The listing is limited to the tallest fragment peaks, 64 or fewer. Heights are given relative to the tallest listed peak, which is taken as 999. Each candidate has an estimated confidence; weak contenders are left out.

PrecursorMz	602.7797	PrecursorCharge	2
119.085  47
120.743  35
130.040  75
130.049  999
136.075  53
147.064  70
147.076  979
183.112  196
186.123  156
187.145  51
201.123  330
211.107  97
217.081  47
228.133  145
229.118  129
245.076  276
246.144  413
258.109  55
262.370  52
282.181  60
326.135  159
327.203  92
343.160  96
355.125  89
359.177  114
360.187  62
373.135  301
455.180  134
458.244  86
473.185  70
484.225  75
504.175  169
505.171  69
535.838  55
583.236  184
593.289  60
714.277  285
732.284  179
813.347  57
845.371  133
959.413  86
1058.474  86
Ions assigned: 147.076 y1+ +Q, 246.144 y2+ +V, 360.187 y3+ +N, 229.118 b2+ +EV, 473.185 b4+ +DE, 732.284 b6+ +QM, 845.371 b7+ +I, 959.413 b8+ +N, 1058.474 b9+ +V, 130.049 y1-NH3+, 228.133 y2-H2O+, 343.160 y3-NH3+, 211.107 b2-H2O+, 326.135 b3-H2O+, 455.180 b4-H2O+, 583.236 b5-H2O+, 714.277 b6-H2O+, 201.123 a2+, 217.081 internal DE-CO, 245.076 internal DE, 258.109 internal EQ, 327.203 internal INV, 355.125 internal DEQ-H2O, 373.135 internal DEQ, 458.244 internal MINV, 504.175 internal DEQM
First choice: EVDEQMINVQ (50%); or EVDEQMLNVQ (50%)
The sequence fits with Ile and with Leu.

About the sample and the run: The biological material was derived from Arabidopsis thaliana. Sample details: material: leaf; extract: anti-GFP immunoprecipitate, on-bead tryptic digest. Enzyme used for proteolysis: trypsin. Spectrometer: LTQ Orbitrap.